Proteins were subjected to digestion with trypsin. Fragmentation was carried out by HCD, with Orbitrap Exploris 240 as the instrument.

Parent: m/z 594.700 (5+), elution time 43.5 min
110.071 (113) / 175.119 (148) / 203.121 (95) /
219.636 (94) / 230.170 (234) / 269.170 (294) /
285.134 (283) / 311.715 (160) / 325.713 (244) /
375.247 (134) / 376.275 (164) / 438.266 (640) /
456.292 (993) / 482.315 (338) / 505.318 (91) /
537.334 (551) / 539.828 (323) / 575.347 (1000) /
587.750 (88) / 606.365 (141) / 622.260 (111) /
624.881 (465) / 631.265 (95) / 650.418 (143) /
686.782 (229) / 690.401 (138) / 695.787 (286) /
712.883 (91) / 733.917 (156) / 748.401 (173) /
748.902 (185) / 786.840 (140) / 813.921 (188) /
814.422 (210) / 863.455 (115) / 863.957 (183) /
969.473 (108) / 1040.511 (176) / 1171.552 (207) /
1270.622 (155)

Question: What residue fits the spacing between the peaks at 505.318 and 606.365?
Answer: The step is 101.047; threonine (T) has residue mass 101.048 and matches it.

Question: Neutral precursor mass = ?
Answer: 2968.464 Da, obtained as 5 × (m/z − 1.00728).

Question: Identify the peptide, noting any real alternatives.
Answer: FHTVRDEEC(+57.02)SELSMVADK(+229.16)TEK(+229.16) (very high, 99%)

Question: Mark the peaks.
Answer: 110.071: imm. H, 230.170: cleaved tag, 285.134: b2, 376.275: y1, 482.315: y4++, 505.318: y2, 539.828: y5++, 575.347: y6++, 587.750: b9++, 606.365: y3, 622.260: b10-H2O++, 624.881: y7++, 631.265: b10++, 686.782: b11-H2O++, 690.401: y8++, 695.787: b11++, 733.917: y9++, 786.840: b13-H2O++

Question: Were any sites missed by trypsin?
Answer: 2 in total, after R5 and K18.